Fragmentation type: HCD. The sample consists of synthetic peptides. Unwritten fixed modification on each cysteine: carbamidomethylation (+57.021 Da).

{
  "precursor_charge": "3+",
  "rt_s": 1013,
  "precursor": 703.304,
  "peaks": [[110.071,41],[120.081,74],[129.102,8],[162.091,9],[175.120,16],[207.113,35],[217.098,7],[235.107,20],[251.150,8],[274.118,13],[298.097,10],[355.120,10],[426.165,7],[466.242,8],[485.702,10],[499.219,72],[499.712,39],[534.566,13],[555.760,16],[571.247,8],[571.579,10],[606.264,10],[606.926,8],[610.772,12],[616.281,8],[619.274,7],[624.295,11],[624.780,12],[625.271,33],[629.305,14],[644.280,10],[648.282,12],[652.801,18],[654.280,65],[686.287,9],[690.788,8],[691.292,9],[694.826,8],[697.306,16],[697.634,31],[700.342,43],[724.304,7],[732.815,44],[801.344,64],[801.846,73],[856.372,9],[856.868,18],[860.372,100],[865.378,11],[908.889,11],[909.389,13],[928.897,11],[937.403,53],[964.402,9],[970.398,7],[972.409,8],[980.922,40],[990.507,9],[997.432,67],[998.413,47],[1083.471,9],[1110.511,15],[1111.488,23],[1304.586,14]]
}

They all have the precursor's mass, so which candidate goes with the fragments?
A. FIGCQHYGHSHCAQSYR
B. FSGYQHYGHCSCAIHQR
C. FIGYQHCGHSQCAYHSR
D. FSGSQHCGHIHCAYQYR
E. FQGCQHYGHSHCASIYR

FSGSQHCGHIHCAYQYR, listed as D. Series b and y, matched ions: 3 for A, 5 for B, 2 for C, 22 for D and 2 for E.

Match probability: 0.99
Assigned peaks:
ion	m/z
y6	860.372
imm(F)	120.081
y12(2+) 13C	801.846
y7(2+)	499.219
y7	997.432
y16(3+)	654.280
y12(2+)	801.344
y15(2+)	937.403
y11(2+)	732.815
y5	700.342
imm(H)	110.071
y16(2+)	980.922
a2	207.113
y15(3+)	625.271
precursor-NH3(3+)	697.634
b10	1111.488
b2	235.107
y10(2+)	652.801
y13-NH3(2+)	856.868
y8(2+)	555.760
y1	175.120
precursor-H2O(3+)	697.306
y8	1110.511
y10	1304.586
y4	629.305
y14(2+) 13C	909.389
b3-H2O	274.118
b11(2+)	624.780
y13(2+)	865.378
y9(2+)	624.295
y14(2+)	908.889
y15-NH3(2+)	928.897
int. HCG	355.120
y14(3+)	606.264
int. HC	298.097
b6	644.280
int. HI	251.150
a6	616.281
y16-NH3(2+)	972.409
y3	466.242
b2-H2O	217.098
y11-NH3(2+)	724.304